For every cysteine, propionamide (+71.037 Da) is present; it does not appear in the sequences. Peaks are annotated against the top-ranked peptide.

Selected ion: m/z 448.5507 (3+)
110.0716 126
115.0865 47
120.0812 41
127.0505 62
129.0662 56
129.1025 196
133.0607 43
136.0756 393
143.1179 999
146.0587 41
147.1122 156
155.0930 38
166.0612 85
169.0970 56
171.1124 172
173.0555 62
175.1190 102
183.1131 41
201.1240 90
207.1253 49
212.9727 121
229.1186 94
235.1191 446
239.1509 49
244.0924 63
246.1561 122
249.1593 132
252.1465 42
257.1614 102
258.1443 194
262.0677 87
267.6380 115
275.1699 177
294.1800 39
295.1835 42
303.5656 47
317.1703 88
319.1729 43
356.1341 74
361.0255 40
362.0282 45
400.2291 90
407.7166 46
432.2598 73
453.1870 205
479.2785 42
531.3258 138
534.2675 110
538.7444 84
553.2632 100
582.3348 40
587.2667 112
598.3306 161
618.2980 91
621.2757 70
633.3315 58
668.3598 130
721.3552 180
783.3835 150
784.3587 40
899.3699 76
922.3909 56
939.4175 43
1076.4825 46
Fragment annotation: y1 +K = 147.1122, y2 +Q = 275.1699, y4 +YD = 553.2632, y6 +PA = 721.3552, y7 +W(+31.99) = 939.4175, y8 +H = 1076.4825, y8++ = 538.7444, y9++ +P = 587.2667, b2 +GL = 171.1124, y1-H2O = 129.1025, y2-H2O = 257.1614, y2-NH3 = 258.1443, y7-NH3 = 922.3909, a2 = 143.1179, PHW(+31.99) internal = 453.1870, PHW(+31.99)PA internal = 621.2757, imm(H) = 110.0716, imm(Y) = 136.0756
Match: GLPHW(+31.99)PAYDQK, fairly high
Error: -0.2 ppm
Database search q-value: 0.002
Protein match: Carboxylic ester hydrolase (BREH1, F6RL89)
Residues: 513-523
Organism: Bos taurus

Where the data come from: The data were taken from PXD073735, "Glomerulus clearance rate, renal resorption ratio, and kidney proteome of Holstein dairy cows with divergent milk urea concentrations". The biological material was derived from Bos taurus. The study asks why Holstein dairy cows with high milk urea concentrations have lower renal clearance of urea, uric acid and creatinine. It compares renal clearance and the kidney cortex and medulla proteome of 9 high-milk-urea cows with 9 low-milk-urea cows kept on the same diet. Conditions of this sample: strain: German Holstein; material: kidney cortex and medulla; medium: total mixed ration, 15% crude protein. The proteins were cleaved with trypsin. Spectra from Q Exactive HF.